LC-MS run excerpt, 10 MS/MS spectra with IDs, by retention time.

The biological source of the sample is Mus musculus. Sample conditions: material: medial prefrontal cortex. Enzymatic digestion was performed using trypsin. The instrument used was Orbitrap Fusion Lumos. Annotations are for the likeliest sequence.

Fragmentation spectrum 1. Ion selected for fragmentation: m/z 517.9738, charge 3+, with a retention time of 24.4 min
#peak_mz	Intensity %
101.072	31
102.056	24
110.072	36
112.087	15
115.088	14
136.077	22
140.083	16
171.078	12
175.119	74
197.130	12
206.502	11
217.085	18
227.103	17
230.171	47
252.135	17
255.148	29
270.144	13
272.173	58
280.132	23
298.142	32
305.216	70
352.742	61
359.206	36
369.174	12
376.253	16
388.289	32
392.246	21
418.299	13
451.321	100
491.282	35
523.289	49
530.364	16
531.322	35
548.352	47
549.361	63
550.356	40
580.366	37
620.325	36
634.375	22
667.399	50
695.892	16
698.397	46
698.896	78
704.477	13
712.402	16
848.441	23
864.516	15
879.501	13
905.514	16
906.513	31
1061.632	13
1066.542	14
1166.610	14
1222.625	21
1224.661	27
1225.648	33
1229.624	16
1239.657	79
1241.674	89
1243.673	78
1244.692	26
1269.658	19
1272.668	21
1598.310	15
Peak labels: 175.119 is y1 +R, 272.173 is y2 +P, 704.477 is y3 +K(+304.21), 352.742 is y3++, 1061.632 is y6 +ELD, 531.322 is y6++, 376.253 is b1 +(+304.21)-A, 491.282 is b2 +D, 620.325 is b3 +E, 848.441 is b5 +LD, 255.148 is y2-NH3, 102.056 is imm E, 112.087 is imm R-NH3, 305.216 is intact tag
Sequence: (+304.21)-ADELDK(+304.21)PR
Certainty: 0.99
Formula: C55[13C]14H116N14[15N]4O21 | Mass error: +5.3 ppm | Protein: Craniofacial development protein 1 (Cfdp1, O88271) | Protein positions: 147-154 | Organism: Mus musculus

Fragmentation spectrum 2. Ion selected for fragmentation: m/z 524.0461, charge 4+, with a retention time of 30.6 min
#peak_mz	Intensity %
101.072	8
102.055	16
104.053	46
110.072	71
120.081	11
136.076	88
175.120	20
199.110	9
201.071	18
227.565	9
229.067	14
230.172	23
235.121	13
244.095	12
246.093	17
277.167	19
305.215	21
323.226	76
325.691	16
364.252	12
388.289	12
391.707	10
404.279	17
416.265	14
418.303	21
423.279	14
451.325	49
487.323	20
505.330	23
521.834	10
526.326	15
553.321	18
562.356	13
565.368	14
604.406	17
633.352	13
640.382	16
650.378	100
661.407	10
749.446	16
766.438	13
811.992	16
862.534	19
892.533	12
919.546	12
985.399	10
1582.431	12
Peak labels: 175.120 is y1 +R, 416.265 is y3 +QI, 553.321 is y4 +H, 277.167 is y4++, 650.378 is y5 +P, 325.691 is y5++, 749.446 is y6 +V, 862.534 is y7 +L, 919.546 is y8 +G, 633.352 is y5-NH3, 101.072 is imm Q, 102.055 is imm E, 104.053 is imm M, 110.072 is imm H, 305.215 is intact tag
Sequence: (+304.21)-MNEPPTSLGLVPHQIR
Certainty: 0.90
Formula: C86[13C]7H154N24[15N]2O26S | Mass error: +6.2 ppm | Protein: Ubiquitin-like modifier-activating enzyme ATG7 (Atg7, Q9D906) | Protein positions: 607-622 | Organism: Mus musculus

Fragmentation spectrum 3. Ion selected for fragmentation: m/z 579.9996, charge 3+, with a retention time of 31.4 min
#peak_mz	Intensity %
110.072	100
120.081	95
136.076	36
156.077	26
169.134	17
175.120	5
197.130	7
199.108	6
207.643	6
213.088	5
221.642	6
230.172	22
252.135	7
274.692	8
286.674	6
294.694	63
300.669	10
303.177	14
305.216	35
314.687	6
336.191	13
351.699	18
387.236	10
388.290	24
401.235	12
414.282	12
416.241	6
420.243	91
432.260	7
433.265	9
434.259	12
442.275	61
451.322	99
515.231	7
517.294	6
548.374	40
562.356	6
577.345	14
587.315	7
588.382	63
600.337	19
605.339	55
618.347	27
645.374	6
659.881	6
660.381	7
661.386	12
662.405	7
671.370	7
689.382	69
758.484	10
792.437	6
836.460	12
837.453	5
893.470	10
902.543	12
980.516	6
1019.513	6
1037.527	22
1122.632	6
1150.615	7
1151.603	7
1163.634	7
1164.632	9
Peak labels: 451.322 is y1 +K(+304.21), 588.382 is y2 +H, 294.694 is y2++, 758.484 is y4 +GI, 902.543 is y6 +GS, 659.881 is y10++, 420.243 is b1 +(+304.21)-D, 517.294 is b2 +P, 618.347 is b3 +T, 689.382 is b4 +A, 836.460 is b5 +F, 893.470 is b6 +G, 980.516 is b7 +S, 1037.527 is b8 +G, 1150.615 is b9 +I, 600.337 is b3-H2O, 671.370 is b4-H2O, 1019.513 is b8-H2O, 661.386 is a4, 199.108 is internal-PT, 110.072 is imm H, 120.081 is imm F, 305.216 is intact tag, 660.381 is y10++ isotope
Sequence: (+304.21)-DPTAFGSGIHK(+304.21)
Certainty: 0.99
Formula: C66[13C]14H126N16[15N]4O22 | Mass error: +3.6 ppm | Protein: Hyaluronan and proteoglycan link protein 1 (Hapln1, Q9QUP5) | Protein positions: 68-78 | Organism: Mus musculus

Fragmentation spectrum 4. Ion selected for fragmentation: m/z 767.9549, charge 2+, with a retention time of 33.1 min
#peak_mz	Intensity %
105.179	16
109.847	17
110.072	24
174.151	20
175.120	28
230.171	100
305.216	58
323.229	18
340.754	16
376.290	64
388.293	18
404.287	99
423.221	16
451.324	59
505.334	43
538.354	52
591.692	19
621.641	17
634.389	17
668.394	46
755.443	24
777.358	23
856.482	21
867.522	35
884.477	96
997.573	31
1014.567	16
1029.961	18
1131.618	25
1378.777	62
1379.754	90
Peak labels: 451.324 is y1 +K(+304.21), 538.354 is y2 +S, 867.522 is y5 +SEI, 1131.618 is y7 +TY, 404.287 is b1 +(+304.21)-V, 505.334 is b2 +T, 668.394 is b3 +Y, 755.443 is b4 +S, 884.477 is b5 +E, 997.573 is b6 +I, 376.290 is a1, 856.482 is a5, 305.216 is intact tag
Sequence: (+304.21)-VTYSEISK(+304.21)
Certainty: 0.99
Formula: C57[13C]14H117N11[15N]4O21 | Mass error: +3.4 ppm | Protein: 480-kDa ankyrinG (Ank3, W6PPR4) | Protein positions: 3007-3014 | Organism: Mus musculus

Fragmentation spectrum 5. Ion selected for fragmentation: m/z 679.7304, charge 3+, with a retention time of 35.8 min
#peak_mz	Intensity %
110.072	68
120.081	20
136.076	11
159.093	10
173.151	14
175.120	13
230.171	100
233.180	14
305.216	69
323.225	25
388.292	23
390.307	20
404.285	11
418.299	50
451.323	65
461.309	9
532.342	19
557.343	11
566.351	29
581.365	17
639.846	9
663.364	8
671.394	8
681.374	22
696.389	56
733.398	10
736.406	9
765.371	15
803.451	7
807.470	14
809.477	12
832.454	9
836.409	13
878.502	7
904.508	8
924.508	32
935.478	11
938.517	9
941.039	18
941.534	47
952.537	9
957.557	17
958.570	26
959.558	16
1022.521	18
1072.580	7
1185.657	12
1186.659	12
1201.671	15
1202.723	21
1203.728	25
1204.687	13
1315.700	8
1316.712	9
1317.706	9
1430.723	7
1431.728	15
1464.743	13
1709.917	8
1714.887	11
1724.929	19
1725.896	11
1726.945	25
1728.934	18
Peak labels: 451.323 is y1 +K(+304.21), 566.351 is y2 +D, 681.374 is y3 +D, 557.343 is y4++ +K(+304.21), 671.394 is y6++ +LD, 418.299 is b1 +(+304.21)-L, 581.365 is b2 +Y, 696.389 is b3 +D, 809.477 is b4 +L, 924.508 is b5 +D, 736.406 is b7++ +K(+304.21)D, 663.364 is y3-H2O, 390.307 is a1, 136.076 is imm Y, 305.216 is intact tag
Sequence: (+304.21)-LYDLDK(+304.21)DDK(+304.21)
Certainty: 0.99
Formula: C73[13C]21H152N14[15N]6O28 | Mass error: +4.0 ppm | Protein: Calcineurin B homologous protein 1 (Chp1, P61022) | Protein positions: 121-129 | Organism: Mus musculus

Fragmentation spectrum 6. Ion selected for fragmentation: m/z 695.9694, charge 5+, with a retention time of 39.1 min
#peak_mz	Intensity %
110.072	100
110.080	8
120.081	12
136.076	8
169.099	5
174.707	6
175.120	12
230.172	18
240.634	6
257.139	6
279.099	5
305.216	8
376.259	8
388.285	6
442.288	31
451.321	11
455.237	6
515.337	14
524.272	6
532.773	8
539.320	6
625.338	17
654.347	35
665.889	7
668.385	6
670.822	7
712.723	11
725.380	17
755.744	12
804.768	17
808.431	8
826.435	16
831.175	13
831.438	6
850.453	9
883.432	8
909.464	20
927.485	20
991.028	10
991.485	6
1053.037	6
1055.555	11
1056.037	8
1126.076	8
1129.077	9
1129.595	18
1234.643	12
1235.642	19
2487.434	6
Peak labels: 175.120 is y1 +R, 442.288 is y4++ +IYK(+304.21), 515.337 is y7+++ +IK(+304.21)D, 712.723 is y12+++, 755.744 is y13+++ +E, 804.768 is y14+++ +F, 850.453 is y15+++ +H, 376.259 is b1 +(+304.21)-A, 539.320 is b2 +Y, 654.347 is b3 +D, 725.380 is b4 +A, 826.435 is b5 +T, 927.485 is b6 +T, 532.773 is b7++ +H, 670.822 is b9++ +FE, 808.431 is b5-H2O, 909.464 is b6-H2O, 279.099 is internal-YD, 110.072 is imm H, 120.081 is imm F, 136.076 is imm Y, 305.216 is intact tag
Sequence: (+304.21)-AYDATTHFETTC(+57.02)DDIK(+304.21)DIYK(+304.21)R
Certainty: 0.99
Formula: C135[13C]21H242N32[15N]6O48S | Mass error: +5.6 ppm | Protein: Rab GDP dissociation inhibitor beta (Gdi2, Q61598) | Protein positions: 403-423 | Organism: Mus musculus

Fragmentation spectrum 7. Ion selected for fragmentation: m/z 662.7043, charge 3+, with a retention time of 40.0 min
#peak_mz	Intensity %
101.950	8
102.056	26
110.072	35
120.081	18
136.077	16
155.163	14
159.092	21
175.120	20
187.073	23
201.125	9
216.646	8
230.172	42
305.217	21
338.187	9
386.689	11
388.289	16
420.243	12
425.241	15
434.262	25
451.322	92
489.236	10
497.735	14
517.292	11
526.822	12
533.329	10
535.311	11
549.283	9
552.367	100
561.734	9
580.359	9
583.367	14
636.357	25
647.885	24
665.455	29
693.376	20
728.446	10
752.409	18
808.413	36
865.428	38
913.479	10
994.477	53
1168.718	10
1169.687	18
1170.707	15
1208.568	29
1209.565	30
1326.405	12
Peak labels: 451.322 is y1 +K(+304.21), 552.367 is y2 +T, 665.455 is y3 +L, 434.262 is b1 +(+304.21)-E, 535.311 is b2 +T, 636.357 is b3 +T, 693.376 is b4 +G, 808.413 is b5 +D, 865.428 is b6 +G, 994.477 is b7 +E, 1208.568 is b9 +VD, 517.292 is b2-H2O, 187.073 is internal-GE, 102.056 is imm E, 305.217 is intact tag, 1209.565 is b9 isotope
Sequence: (+304.21)-ETTGDGEVDLLTK(+304.21)
Certainty: 0.99
Formula: C73[13C]14H146N16[15N]4O31 | Mass error: +4.9 ppm | Protein: ATP-binding cassette sub-family F member 2 (Abcf2, Q99LE6) | Protein positions: 51-63 | Organism: Mus musculus

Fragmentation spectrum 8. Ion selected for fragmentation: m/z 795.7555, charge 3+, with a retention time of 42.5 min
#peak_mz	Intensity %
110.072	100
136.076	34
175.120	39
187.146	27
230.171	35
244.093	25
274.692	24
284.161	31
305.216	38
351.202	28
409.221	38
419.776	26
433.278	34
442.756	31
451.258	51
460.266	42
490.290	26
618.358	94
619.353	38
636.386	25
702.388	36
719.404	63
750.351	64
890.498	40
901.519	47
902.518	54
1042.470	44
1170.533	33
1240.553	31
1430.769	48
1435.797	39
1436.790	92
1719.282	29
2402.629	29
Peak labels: 175.120 is y1 +R, 409.221 is y3 +YA, 750.351 is y6 +PED, 1240.553 is y10, 433.278 is b2 +(+304.21)-GA, 490.290 is b3 +G, 618.358 is b4 +Q, 719.404 is b5 +T, 702.388 is b5-NH3, 901.519 is b7-H2O, 136.076 is imm Y, 305.216 is intact tag, 902.518 is b7-H2O isotope
Sequence: (+304.21)-GAGQTVTIIAQYQPEDYAR
Certainty: 0.90
Formula: C99[13C]7H166N26[15N]2O34 | Mass error: +6.3 ppm | Protein: Disks large homolog 2 (Dlg2, Q91XM9) | Protein positions: 489-507 | Organism: Mus musculus

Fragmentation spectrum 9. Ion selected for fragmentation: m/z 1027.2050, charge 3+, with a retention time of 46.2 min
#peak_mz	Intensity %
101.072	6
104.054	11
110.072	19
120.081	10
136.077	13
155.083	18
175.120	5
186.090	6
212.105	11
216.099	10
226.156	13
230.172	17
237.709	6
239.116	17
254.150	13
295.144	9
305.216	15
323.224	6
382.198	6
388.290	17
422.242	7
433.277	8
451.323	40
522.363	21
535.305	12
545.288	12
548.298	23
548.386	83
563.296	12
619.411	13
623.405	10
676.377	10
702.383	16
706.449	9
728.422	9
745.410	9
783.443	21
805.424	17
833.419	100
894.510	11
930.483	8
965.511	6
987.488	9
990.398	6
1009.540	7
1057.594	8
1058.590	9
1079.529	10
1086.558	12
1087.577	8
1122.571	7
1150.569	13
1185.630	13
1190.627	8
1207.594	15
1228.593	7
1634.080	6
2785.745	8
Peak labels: 451.323 is y1 +K(+304.21), 619.411 is y3 +AP, 706.449 is y4 +S, 894.510 is y6 +ST, 1057.594 is y7 +Y, 433.277 is b1 +(+304.21)-Q, 548.298 is b2 +D, 702.383 is b4 +PG, 833.419 is b5 +M, 930.483 is b6 +P, 987.488 is b7 +G, 1086.558 is b8 +V, 1185.630 is b9 +V, 805.424 is a5, 254.150 is internal-PGV, 101.072 is imm Q, 104.054 is imm M, 136.077 is imm Y, 305.216 is intact tag, 1058.590 is y7 isotope
Sequence: (+304.21)-QDPGMPGVVSLATNSTYYSTSAPK(+304.21)
Certainty: 0.95
Formula: C123[13C]14H217N29[15N]4O44S | Mass error: +3.3 ppm | Protein: Protein Shroom2 (Shroom2, A2ALU4) | Protein positions: 1250-1273 | Organism: Mus musculus

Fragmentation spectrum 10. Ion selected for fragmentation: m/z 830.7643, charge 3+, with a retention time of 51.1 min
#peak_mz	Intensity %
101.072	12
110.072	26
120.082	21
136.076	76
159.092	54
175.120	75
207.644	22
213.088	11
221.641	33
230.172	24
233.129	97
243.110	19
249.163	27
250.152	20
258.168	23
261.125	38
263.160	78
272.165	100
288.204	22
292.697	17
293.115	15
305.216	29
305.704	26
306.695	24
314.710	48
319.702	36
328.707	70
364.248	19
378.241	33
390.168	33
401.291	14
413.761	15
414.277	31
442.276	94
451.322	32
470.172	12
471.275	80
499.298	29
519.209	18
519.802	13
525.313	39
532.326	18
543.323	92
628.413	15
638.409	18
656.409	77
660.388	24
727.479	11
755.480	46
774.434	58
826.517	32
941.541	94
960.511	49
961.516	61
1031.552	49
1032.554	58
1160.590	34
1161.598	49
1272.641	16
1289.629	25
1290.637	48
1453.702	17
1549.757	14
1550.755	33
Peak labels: 175.120 is y1 +R, 288.204 is y2 +L, 401.291 is y3 +L, 532.326 is y4 +M, 660.388 is y5 +Q, 774.434 is y6 +N, 960.511 is y7 +W, 1031.552 is y8 +A, 1160.590 is y9 +E, 1289.629 is y10 +E, 1549.757 is y12 +PY, 442.276 is b1 +(+304.21)-H, 221.641 is b1++, 543.323 is b2 +T, 272.165 is b2++, 656.409 is b3 +L, 328.707 is b3++, 755.480 is b4 +V, 378.241 is b4++, 826.517 is b5 +A, 413.761 is b5++, 941.541 is b6 +D, 471.275 is b6++, 519.802 is b7++ +P, 525.313 is b2-H2O, 263.160 is b2-H2O++, 319.702 is b3-H2O++, 414.277 is a1, 628.413 is a3, 727.479 is a4, 213.088 is internal-DP, 233.129 is internal-PY-CO, 243.110 is internal-NQ, 261.125 is internal-PY, 293.115 is internal-YE, 390.168 is internal-PYE, 519.209 is internal-PYEE, 101.072 is imm Q, 110.072 is imm H, 136.076 is imm Y, 159.092 is imm W, 305.216 is intact tag, 1032.554 is y8 isotope, 1161.598 is y9 isotope
Sequence: (+304.21)-HTLVADPYEEAWNQMLLR
Certainty: 0.99
Formula: C106[13C]7H173N27[15N]2O32S | Mass error: +0.5 ppm | Protein: Sodium/hydrogen exchanger 1 (Slc9a1, Q61165) | Protein positions: 656-673 | Organism: Mus musculus